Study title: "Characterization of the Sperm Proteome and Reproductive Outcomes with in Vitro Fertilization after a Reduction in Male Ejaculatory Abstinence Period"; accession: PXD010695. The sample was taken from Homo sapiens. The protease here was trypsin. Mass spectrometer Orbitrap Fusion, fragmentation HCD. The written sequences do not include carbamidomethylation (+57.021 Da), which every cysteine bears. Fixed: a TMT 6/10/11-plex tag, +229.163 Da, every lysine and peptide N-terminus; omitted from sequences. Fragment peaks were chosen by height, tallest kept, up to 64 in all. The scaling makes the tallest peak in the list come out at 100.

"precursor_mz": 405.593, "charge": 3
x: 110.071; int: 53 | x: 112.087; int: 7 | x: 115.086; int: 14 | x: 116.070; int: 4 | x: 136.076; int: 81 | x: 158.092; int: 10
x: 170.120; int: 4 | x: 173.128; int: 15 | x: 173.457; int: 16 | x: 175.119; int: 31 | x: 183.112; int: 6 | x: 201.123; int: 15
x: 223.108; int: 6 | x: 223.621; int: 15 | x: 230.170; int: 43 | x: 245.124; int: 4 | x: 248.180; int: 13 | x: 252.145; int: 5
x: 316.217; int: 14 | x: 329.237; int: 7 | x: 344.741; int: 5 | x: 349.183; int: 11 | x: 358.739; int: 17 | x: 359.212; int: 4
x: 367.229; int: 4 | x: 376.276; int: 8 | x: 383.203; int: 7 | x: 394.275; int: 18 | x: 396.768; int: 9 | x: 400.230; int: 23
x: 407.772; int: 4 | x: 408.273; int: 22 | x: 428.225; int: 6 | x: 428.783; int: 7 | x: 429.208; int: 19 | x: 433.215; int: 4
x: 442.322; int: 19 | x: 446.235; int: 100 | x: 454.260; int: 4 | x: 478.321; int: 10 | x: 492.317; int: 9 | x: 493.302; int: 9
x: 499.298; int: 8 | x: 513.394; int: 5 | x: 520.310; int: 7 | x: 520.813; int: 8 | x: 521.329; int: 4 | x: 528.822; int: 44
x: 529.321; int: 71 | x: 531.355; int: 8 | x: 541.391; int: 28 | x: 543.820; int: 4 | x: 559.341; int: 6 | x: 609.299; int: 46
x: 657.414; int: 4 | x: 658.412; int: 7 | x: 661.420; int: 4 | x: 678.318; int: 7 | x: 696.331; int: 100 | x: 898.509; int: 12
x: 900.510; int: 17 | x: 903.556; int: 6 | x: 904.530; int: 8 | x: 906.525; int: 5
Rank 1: EKVPAGR
Estimated probability: 90%
PTMs: only the fixed ones
Chemical formula: C48[13C]8H97N13[15N]2O14
Backbone bonds with an ion: 5 of 6
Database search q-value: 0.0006
Protein's organism: Homo sapiens
Precursor neutral mass: 1213.757 Da
Residues whose order the peaks leave open: P4-A5
Fragment assignments: [(175.119, "y1"), (400.230, "y4"), (499.298, "y5"), (428.783, "y6++"), (359.212, "b1"), (358.739, "b2++"), (408.273, "b3++"), (492.317, "b5++"), (158.092, "y1-NH3"), (383.203, "y4-NH3"), (112.087, "imm. R-NH3"), (230.170, "cleaved tag")]